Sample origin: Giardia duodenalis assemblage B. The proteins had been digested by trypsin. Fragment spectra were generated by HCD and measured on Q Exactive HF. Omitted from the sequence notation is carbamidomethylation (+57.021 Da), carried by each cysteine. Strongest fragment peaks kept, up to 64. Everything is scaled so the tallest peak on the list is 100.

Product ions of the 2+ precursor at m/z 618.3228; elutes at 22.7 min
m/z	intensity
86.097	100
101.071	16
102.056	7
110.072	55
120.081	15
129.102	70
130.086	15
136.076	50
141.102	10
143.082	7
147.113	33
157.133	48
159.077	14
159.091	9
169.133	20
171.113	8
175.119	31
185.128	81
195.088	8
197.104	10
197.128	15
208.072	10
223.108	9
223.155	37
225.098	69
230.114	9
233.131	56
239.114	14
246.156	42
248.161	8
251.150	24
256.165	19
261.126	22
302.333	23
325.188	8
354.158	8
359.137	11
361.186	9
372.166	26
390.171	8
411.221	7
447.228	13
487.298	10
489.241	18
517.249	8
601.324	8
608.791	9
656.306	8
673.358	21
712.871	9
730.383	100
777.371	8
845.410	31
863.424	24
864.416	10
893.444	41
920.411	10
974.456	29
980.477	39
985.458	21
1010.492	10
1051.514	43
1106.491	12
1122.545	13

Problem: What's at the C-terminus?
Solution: R = arginine.

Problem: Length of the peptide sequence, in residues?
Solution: 12 amino acid residues.

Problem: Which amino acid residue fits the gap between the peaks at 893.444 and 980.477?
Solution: Subtraction gives 87.033, which matches the residue mass of serine (S) (87.032).

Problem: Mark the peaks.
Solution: 86.097: imm L/I; 101.071: imm Q; 102.056: imm E; 136.076: imm Y; 143.082: internal AA; 157.133: a2; 159.077: internal AS; 175.119: y1; 185.128: b2; 230.114: internal AAS; 256.165: b3; 325.188: b4-H2O; 447.228: y8^2; 487.298: y4; 673.358: y6; 730.383: y7; 893.444: y8; 980.477: y9; 1051.514: y10; 1122.545: y11

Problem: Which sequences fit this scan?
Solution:
  IAASYGGEQAIR 99%
Further peaks fit a co-eluting peptide: M(ox)LEDQLQDAR/2 at m/z 617.79, with 246.156: y2; 261.126: b2; 361.186: y3; 390.171: b3; 489.241: y4; 845.410: y7; 974.456: y8